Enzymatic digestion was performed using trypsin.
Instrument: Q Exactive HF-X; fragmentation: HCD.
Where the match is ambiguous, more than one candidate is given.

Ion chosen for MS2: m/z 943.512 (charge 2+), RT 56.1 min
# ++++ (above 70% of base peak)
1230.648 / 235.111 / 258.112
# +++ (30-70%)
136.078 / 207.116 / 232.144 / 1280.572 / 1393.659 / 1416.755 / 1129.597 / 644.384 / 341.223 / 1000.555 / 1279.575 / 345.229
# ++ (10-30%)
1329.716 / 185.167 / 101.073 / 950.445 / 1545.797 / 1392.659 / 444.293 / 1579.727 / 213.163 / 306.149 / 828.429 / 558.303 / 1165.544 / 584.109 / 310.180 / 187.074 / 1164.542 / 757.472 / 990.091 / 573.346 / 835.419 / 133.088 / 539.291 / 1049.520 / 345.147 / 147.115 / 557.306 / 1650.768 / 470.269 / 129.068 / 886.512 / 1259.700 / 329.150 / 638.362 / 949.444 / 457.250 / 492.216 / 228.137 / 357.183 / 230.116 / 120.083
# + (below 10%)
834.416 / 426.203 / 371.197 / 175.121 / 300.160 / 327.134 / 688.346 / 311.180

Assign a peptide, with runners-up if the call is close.
1. LVQESVTENEIAEVIGR - very strong

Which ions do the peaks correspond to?
175.121 = y1 | 232.144 = y2 | 345.229 = y3 | 573.346 = y5 | 644.384 = y6 | 757.472 = y7 | 886.512 = y8 | 1000.555 = y9 | 1129.597 = y10 | 1230.648 = y11 | 1329.716 = y12 | 1416.755 = y13 | 1545.797 = y14 | 213.163 = b2 | 341.223 = b3 | 470.269 = b4 | 557.306 = b5 | 828.429 = y15-18^2 | 539.291 = b5-18 | 638.362 = b6-18 | 185.167 = a2 | 300.160 = int. AEV | 327.134 = int. QES-18 | 345.147 = int. QES | 357.183 = int. VQE | 101.073 = Q immonium

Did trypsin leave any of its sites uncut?
No missed cleavages.

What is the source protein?
Chaperone protein ClpB (clpB, A0A5F0MCG8, Carnobacterium divergens), residues 532 to 548.

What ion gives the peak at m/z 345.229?
What appears at m/z 345.229 is y3, namely the last 3 residues (IGR), charge 1+.

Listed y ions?
y1, y2, y3, y5, y6, y7, y8, y9, y10, y11, y12, y13 and y14.